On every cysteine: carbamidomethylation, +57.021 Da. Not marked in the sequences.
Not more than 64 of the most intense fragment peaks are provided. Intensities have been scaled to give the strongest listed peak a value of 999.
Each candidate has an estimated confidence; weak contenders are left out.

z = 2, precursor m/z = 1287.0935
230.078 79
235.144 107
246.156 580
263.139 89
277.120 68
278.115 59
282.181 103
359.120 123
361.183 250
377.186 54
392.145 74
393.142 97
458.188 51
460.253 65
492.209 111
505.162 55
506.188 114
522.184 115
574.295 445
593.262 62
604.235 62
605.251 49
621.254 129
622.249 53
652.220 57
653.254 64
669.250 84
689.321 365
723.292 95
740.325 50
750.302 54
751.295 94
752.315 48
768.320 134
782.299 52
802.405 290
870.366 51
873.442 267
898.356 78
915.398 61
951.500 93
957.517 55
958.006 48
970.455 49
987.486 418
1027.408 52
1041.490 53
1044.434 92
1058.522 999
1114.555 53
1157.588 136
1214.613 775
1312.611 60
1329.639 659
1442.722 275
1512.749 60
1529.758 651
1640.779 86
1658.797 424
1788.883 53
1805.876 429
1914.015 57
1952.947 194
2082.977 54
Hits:
* VYNDEFFESLDGVANALDNVDAR, confident
Mods: none
Chemical formula: C112H165N29O41
Calculated mass: 2572.1718 Da
Error: +0.3 ppm
Matched intensity: 87%
Cleavages seen: 20 of 22
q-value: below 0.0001
Protein's organism: Nasonia vitripennis
Order not fixed by the main ion series: V1-Y2, A22-R23
Identified fragments: 230.08 -> internal ND, 235.14 -> a2, 246.16 -> y2, 263.14 -> b2, 277.12 -> internal EF, 278.12 -> internal YN, 359.12 -> internal NDE, 361.18 -> y3, 377.19 -> b3, 392.15 -> internal DEF, 393.14 -> internal YND, 460.25 -> y4, 492.21 -> b4, 506.19 -> internal NDEF, 522.18 -> internal YNDE, 574.30 -> y5, 621.25 -> b5, 689.32 -> y6, 740.33 -> a6, 750.30 -> b6-H2O, 751.30 -> b6-NH3, 768.32 -> b6, 802.41 -> y7, 873.44 -> y8, 898.36 -> b7-NH3, 970.46 -> y9-NH3, 987.49 -> y9, 1027.41 -> b8-NH3, 1041.49 -> y19^2, 1044.43 -> b8, 1058.52 -> y10, 1157.59 -> y11, 1214.61 -> y12, 1312.61 -> y13-NH3, 1329.64 -> y13, 1442.72 -> y14, 1529.76 -> y15, 1640.78 -> y16-H2O, 1658.80 -> y16, 1805.88 -> y17, 1952.95 -> y18

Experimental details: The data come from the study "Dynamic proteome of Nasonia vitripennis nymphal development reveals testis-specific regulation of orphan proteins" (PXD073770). This one is from Nasonia vitripennis. Enzyme: trypsin. Note that the instrument was Q Exactive HF.